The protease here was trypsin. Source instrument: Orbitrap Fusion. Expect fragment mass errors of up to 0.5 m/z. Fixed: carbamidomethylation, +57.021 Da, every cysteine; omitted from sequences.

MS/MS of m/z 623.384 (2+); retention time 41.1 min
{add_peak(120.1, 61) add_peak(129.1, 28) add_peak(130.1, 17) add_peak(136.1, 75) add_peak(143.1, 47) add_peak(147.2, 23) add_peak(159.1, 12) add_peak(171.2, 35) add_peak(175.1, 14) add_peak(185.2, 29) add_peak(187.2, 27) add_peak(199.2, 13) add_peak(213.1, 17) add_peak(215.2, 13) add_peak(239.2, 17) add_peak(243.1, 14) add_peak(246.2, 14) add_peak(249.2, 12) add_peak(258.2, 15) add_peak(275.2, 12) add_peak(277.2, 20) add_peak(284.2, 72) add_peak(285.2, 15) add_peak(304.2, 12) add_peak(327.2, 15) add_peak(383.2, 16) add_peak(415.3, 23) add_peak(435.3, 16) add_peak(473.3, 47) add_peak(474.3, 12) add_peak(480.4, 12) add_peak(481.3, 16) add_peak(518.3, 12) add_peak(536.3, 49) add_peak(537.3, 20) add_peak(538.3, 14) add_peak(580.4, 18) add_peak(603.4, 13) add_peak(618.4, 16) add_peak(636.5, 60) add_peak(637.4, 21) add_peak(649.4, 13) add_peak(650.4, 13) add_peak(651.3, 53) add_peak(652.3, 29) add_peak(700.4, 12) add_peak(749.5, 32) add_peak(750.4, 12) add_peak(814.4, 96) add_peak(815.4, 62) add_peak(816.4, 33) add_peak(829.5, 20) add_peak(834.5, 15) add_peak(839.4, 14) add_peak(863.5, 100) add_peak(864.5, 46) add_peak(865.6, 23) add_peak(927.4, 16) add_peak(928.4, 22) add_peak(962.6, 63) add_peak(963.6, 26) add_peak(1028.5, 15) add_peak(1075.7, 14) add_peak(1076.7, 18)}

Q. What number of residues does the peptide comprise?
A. Residue count: 12.

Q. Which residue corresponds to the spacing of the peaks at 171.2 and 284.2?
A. The match is leucine or isoleucine (L/I): gap 113.0, residue mass 113.1.

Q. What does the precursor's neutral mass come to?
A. Evaluating 2 × (m/z − 1.00728) gives 1244.753 Da.

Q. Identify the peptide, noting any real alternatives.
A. GILVNLYGGIVK
Confidence: 99%
Other possibilities: n/a

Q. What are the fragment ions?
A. [(147.2, "y1"), (246.2, "y2"), (473.3, "y5"), (636.5, "y6"), (749.5, "y7"), (863.5, "y8"), (962.6, "y9"), (1075.7, "y10"), (171.2, "b2"), (284.2, "b3"), (383.2, "b4"), (129.1, "y1-H2O"), (480.4, "b5-NH3"), (143.1, "a2"), (136.1, "imm. Y"), (474.3, "y5 13C"), (637.4, "y6 13C"), (750.4, "y7 13C"), (864.5, "y8 13C"), (963.6, "y9 13C")]

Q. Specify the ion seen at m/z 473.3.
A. At m/z 473.3 the ion is y5, which denotes the last 5 residues (GGIVK), charge 1+.